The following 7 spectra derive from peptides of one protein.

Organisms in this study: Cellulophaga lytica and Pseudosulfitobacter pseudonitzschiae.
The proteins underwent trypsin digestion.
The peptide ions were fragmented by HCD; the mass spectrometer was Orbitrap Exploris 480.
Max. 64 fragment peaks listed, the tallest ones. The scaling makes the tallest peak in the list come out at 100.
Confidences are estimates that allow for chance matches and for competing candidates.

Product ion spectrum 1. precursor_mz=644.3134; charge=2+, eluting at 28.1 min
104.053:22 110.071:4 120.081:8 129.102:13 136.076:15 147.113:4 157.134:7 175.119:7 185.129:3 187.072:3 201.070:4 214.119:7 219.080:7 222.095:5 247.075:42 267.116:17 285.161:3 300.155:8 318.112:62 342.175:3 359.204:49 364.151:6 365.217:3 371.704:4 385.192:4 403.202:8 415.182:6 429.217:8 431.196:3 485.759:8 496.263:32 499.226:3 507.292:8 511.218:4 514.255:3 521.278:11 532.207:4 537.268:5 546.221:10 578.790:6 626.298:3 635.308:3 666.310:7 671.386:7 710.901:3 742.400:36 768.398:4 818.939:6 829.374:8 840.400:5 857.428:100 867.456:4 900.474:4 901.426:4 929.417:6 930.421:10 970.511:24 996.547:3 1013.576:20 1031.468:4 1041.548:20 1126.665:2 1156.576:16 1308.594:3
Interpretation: MDAIDVFHPSR - 0.99
Annotated peaks:
104.053	imm. M
110.071	imm. H
120.081	imm. F
157.134	int(AI-CO)
175.119	y1
185.129	int(AI)
187.072	int(DA)
219.080	a2
247.075	b2
300.155	int(DAI)
318.112	b3
342.175	y3-NH3
359.204	y3
371.704	y6 2+
403.202	a4
415.182	int(DAID)
429.217	y7 2+
431.196	b4
485.759	y8 2+
496.263	y4
521.278	y9 2+
546.221	b5
578.790	y10 2+
635.308	precursor-H2O 2+
742.400	y6
840.400	y7-NH3
857.428	y7
901.426	a8
929.417	b8
970.511	y8
1041.548	y9
1156.576	y10
Probable second peptide in the scan: VNALKVNYTTYEGDAFK/3 at m/z 645.00, with y1 147.113, b2 214.119, y3 365.217, y5 537.268, y6 666.310, y7 829.374, y8 930.421, y9 1031.468

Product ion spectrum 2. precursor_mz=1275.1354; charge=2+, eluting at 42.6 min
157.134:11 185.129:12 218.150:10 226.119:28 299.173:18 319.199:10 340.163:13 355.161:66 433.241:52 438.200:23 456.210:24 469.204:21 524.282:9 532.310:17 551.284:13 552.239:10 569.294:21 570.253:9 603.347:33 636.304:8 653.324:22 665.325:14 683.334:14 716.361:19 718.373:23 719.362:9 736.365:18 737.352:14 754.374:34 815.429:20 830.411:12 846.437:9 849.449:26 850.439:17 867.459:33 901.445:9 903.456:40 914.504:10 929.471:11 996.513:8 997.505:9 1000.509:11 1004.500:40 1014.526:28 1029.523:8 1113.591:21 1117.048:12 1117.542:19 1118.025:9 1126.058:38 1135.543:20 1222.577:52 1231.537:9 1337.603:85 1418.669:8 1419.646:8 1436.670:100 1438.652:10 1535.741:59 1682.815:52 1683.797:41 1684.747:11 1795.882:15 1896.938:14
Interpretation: AINPQETLFVVDSMTGQDAVNTAK - 0.99
Annotated peaks:
157.134	a2
185.129	b2
218.150	y2
226.119	int(PQ)
299.173	b3
319.199	y3
340.163	int(NPQ)
355.161	int(PQE)
433.241	y4
456.210	int(PQET)
469.204	int(NPQE)
524.282	b5
532.310	y5
569.294	int(PQETL)
603.347	y6
636.304	b6-NH3
653.324	b6
716.361	int(PQETLF)
718.373	y7
736.365	b7-H2O
737.352	b7-NH3
754.374	b7
846.437	y8
849.449	b8-H2O
850.439	b8-NH3
867.459	b8
903.456	y9
996.513	b9-H2O
997.505	b9-NH3
1004.500	y10
1014.526	b9
1113.591	b10
1117.048	y21-H2O 2+
1117.542	y11-H2O
1126.058	y21 2+
1135.543	y11
1222.577	y12
1337.603	y13
1418.669	y14-H2O
1419.646	y14-NH3
1436.670	y14
1535.741	y15
1682.815	y16
1795.882	y17
1896.938	y18

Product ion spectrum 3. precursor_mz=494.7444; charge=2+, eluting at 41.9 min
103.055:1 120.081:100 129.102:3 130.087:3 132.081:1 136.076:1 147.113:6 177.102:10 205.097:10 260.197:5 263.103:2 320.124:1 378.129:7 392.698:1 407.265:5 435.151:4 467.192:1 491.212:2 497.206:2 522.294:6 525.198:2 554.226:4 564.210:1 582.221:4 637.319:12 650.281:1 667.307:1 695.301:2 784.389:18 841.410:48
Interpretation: FGFDDFLK - 0.99
Annotated peaks:
120.081	imm. F
129.102	y1-H2O
130.087	y1-NH3
147.113	y1
177.102	a2
205.097	b2
260.197	y2
263.103	int(FD)
320.124	int(GFD)
378.129	int(FDD)
392.698	y6 2+
407.265	y3
435.151	int(GFDD)
467.192	b4
491.212	int(DDFL)
522.294	y4
525.198	int(FDDF)
554.226	a5
564.210	b5-H2O
582.221	b5
637.319	y5
784.389	y6
841.410	y7

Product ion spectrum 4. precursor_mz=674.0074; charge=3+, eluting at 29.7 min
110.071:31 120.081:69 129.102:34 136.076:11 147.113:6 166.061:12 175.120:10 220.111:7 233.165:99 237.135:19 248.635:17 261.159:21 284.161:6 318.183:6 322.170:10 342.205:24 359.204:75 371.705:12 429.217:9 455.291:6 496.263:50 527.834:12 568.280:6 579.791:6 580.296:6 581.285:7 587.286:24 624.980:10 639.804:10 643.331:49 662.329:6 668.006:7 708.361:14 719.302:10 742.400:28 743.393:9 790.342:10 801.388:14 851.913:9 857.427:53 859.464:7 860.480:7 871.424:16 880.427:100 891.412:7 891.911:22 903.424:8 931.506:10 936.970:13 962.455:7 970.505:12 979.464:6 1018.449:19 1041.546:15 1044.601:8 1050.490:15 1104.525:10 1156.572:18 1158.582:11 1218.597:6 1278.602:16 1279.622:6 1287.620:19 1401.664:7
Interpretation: FIGTGEKMDAIDVFHPSR - 0.99
Annotated peaks:
110.071	imm. H
120.081	imm. F
175.120	y1
233.165	a2
248.635	y4 2+
261.159	b2
318.183	b3
322.170	y5 2+
359.204	y3
371.705	y6 2+
429.217	y7 2+
496.263	y4
568.280	y15 3+
587.286	b6-H2O
624.980	y17 3+
639.804	b12 2+
643.331	y5
668.006	precursor-H2O 3+
708.361	y12 2+
742.400	y6
801.388	y14 2+
851.913	y15 2+
857.427	y7
871.424	b16-NH3 2+
880.427	y16 2+
936.970	y17 2+
970.505	y8
979.464	b9
1041.546	y9
1050.490	b10
1156.572	y10
1278.602	b12
1287.620	y11

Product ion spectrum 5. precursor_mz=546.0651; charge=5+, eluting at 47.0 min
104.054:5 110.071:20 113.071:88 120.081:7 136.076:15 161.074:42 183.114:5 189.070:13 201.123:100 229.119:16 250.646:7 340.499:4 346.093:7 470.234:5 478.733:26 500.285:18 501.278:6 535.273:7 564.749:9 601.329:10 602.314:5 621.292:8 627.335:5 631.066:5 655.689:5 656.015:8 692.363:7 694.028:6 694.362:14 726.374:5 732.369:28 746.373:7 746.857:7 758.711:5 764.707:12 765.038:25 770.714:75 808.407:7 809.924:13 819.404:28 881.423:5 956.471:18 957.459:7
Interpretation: GMDIDDDAFKHVEAIIHSMTPVER - 0.99
Annotated peaks:
104.054	imm. M
110.071	imm. H
120.081	imm. F
161.074	a2
189.070	b2
201.123	int(DI-CO)
229.119	int(DI)
250.646	y4 2+
478.733	y8 2+
500.285	y4
535.273	y9 2+
601.329	y5
627.335	y11 2+
655.689	y17 3+
694.028	y18 3+
694.362	y18 3+ M+1
732.369	y6
770.714	y20 3+
808.407	y21 3+
809.924	y14 2+
819.404	y7
956.471	y8

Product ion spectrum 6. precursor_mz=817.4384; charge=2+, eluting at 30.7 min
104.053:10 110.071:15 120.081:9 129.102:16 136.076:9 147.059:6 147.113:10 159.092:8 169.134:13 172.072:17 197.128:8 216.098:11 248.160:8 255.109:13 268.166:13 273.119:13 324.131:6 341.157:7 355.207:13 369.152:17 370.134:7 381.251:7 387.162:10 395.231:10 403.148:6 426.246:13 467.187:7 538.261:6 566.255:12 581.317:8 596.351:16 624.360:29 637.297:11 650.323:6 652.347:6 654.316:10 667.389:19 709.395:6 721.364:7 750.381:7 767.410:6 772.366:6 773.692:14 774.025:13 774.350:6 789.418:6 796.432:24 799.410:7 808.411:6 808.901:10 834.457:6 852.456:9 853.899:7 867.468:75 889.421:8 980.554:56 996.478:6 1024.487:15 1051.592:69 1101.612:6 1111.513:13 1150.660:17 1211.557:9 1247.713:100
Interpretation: GNTNPVAIAEAGIAHAK - 0.99
Annotated peaks:
110.071	imm. H
129.102	y1-H2O
147.113	y1
169.134	int(PV-CO)
172.072	b2
197.128	int(PV)
216.098	int(NT)
255.109	b3-H2O
268.166	int(PVA)
273.119	b3
355.207	y3
369.152	b4-H2O
370.134	b4-NH3
381.251	int(PVAI)
387.162	b4
426.246	y4
467.187	b5-NH3
566.255	b6-NH3
596.351	y6
624.360	y13 2+
637.297	b7-NH3
654.316	b7
667.389	y7
750.381	b8-NH3
767.410	b8
796.432	y8
867.468	y9
980.554	y10
1051.592	y11
1150.660	y12
1247.713	y13

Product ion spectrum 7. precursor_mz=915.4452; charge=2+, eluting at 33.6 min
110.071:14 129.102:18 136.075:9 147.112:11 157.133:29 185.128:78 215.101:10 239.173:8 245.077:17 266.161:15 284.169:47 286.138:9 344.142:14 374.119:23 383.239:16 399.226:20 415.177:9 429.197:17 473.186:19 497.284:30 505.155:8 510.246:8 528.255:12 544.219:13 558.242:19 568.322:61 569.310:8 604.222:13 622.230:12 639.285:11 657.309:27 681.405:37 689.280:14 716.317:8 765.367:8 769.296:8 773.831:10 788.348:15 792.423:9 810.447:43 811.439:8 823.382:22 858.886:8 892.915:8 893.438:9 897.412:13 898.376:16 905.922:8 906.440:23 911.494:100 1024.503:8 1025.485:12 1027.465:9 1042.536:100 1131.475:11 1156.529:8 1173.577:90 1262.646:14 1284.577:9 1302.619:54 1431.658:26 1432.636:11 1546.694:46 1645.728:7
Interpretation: LAVDEEMMTEIANVHK - 0.99
Annotated peaks:
110.071	imm. H
129.102	y1-H2O
147.112	y1
157.133	a2
185.128	b2
215.101	int(VD)
245.077	int(DE)
266.161	y2-H2O
284.169	y2
286.138	int(AVD)
344.142	int(VDE)
374.119	int(DEE)
383.239	y3
399.226	b4
473.186	int(VDEE)
497.284	y4
568.322	y5
657.309	b6
681.405	y6
788.348	b7
810.447	y7
823.382	y14 2+
906.440	precursor-H2O 2+
911.494	y8
1042.536	y9
1131.475	b10-H2O
1173.577	y10
1302.619	y11
1431.658	y12

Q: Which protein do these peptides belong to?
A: Signal recognition particle protein (ffh, F0RF31, Cellulophaga lytica).

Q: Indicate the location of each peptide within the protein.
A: GNTNPVAIAEAGIAHAK (163-179), LAVDEEMMTEIANVHK (194-209), AINPQETLFVVDSMTGQDAVNTAK (210-233), FIGTGEKMDAIDVFHPSR (271-288), MDAIDVFHPSR (278-288), FGFDDFLK (327-334), GMDIDDDAFKHVEAIIHSMTPVER (361-384).

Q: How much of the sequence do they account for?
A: The covered part amounts to 107 of 446 residues (24%).